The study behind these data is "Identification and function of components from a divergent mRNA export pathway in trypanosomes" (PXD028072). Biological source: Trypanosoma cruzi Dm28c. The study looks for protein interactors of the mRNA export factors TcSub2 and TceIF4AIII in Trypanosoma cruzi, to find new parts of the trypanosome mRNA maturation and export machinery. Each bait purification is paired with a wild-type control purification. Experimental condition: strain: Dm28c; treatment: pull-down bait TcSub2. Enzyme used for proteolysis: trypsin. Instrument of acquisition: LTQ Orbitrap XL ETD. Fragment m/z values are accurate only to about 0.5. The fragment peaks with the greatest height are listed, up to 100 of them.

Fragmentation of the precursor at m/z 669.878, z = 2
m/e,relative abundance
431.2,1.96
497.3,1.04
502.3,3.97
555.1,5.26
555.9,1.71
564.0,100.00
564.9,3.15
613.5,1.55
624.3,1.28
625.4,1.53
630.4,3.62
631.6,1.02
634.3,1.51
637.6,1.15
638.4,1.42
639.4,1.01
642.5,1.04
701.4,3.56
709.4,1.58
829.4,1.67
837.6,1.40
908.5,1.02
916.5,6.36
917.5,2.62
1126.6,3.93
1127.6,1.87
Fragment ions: 502.3 [y4]; 564.0 [y10++]; 630.4 [y5]; 631.6 [y5 isotope]; 638.4 [b6]; 701.4 [y6]; 709.4 [b7]; 908.5 [b9]; 916.5 [y8]; 917.5 [y8 isotope]; 1126.6 [y10]; 1127.6 [y10 isotope]
Assignment: IVPISQAQAQQR (confidence 99%)
Share of listed intensity explained: 84%
Backbone bonds with an ion: 6 of 11
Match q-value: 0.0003
Taxon: Trypanosoma cruzi
Residues whose order the peaks leave open: I1-V2, P3-I4, S5-Q6, Q10-R12